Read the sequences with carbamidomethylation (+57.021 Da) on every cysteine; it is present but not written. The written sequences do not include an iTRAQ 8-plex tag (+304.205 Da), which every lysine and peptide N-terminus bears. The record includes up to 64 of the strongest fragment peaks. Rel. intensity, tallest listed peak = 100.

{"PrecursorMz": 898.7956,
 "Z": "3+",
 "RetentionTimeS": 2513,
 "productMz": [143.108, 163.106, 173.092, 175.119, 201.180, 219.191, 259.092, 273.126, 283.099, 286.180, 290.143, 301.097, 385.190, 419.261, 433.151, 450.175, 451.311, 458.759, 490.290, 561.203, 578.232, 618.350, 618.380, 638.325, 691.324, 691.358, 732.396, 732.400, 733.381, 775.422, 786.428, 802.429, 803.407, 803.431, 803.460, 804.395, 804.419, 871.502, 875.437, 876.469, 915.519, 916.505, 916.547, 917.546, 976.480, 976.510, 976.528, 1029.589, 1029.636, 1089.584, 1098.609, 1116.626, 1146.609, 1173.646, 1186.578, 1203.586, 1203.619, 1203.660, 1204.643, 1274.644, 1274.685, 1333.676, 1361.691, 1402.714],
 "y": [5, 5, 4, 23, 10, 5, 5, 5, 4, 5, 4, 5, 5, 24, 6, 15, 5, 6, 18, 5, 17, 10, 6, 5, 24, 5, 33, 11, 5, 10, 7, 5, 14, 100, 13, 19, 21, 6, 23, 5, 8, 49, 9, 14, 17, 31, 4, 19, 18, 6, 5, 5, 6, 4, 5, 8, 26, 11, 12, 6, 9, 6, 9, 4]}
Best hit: NAQNAILSGCSAGGLTAILQCDR 99%
Mods: only the fixed ones
Error: +4.4 ppm
Explained intensity: 62%
Cleavages seen: 22 of 22
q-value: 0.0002
Residues whose order the peaks leave open: none
Peaks accounted for: b5 (803.431); b6 (916.505); b4 (732.396); y11 (1203.619); y5 (691.324); b1 (419.261); y7 (875.437); y1 (175.119); y6 (804.395); b7 (1029.589); b2 (490.290); y8 (976.480); y4 (578.232); y3 (450.175); b3 (618.350); y13 (1361.691); y12 (1274.644); y9 (1089.584); b10 (1333.676); y10 (1146.609); y3-NH3 (433.151); y4-NH3 (561.203); b8 (1116.626); b8-H2O (1098.609); y11-NH3 (1186.578); b9 (1173.646); b11-H2O (1402.714); internal-TA (173.092); y2 (290.143)

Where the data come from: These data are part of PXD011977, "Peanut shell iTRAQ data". Taxonomy: Arachis hypogaea. Enzyme used for proteolysis: trypsin. Analysis was carried out on TripleTOF 5600.